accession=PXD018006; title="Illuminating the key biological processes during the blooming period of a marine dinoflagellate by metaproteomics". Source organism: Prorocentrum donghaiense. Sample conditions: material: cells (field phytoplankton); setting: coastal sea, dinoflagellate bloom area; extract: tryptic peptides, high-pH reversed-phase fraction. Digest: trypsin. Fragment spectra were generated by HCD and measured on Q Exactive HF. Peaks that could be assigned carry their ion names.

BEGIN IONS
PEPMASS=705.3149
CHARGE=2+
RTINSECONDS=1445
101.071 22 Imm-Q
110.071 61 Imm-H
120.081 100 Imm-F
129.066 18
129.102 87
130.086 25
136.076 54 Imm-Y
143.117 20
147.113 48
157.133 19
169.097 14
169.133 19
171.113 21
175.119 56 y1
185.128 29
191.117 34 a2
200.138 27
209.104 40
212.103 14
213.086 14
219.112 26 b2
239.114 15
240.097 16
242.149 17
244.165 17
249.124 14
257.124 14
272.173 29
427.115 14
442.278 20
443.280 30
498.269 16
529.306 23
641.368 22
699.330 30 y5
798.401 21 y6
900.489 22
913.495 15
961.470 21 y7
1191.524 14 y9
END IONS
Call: FADDYVQQHMR (99%)
Modifications: none
Elemental formula: C61H88N18O19S
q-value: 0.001
Residues whose order the peaks leave open: F1-A2, Q7-M10